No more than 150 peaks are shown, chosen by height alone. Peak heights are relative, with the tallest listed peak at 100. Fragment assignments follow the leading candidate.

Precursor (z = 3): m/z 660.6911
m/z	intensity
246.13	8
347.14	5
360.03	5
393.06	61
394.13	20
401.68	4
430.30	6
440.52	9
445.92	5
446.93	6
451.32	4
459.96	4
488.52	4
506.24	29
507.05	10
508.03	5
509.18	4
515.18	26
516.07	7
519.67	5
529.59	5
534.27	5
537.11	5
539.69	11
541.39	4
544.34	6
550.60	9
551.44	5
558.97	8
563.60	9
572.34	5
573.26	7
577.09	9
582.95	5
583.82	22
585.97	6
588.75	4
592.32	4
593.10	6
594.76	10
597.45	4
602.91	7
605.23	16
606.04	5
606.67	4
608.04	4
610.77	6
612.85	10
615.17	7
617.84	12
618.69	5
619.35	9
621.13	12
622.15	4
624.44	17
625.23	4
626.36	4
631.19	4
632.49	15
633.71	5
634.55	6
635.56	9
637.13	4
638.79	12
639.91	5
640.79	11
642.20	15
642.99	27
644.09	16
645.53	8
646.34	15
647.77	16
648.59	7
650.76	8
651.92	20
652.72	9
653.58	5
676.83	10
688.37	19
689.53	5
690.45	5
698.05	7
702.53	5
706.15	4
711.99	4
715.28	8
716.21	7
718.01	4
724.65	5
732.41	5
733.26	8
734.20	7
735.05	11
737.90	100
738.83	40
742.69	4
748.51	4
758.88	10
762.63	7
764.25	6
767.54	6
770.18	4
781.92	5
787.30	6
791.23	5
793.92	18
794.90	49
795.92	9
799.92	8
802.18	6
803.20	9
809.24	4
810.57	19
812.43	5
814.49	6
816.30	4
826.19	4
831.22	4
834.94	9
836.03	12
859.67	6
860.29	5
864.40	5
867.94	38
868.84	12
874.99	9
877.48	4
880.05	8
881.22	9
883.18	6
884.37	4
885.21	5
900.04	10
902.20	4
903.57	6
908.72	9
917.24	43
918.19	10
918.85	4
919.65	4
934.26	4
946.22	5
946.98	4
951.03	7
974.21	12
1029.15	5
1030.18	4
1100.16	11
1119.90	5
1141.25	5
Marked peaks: 246.13 y2, 360.03 b3, 393.06 y3, 394.13 y3 isotope, 506.24 y4, 507.05 y4 isotope, 515.18 b9^2, 550.60 b10^2, 605.23 y5, 606.04 y5 isotope, 688.37 b12^2, 715.28 y6-H2O, 733.26 y6, 737.90 b13^2, 787.30 b7, 794.90 b14^2, 867.94 b15^2, 917.24 b16^2
Peptide candidates:
- VLM(ox)ENLAIEAFQVLM(ox)VK (firm)
Modifications: oxidation on M3 and oxidation on M15 | Explained intensity: 31% | Bond coverage: 10 of 16 | Residues the ladder does not order: V1-M3, E4-A7, I8-E9

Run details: Untargeted LC-MS runs of samples labelled Opuntia (prickly pear cactus), in two groups coded E and EndoR that were acquired on different occasions. Proteolysis: trypsin. Fragmentation type: CID. Fragments were measured at unit resolution, so match them within 0.5 m/z.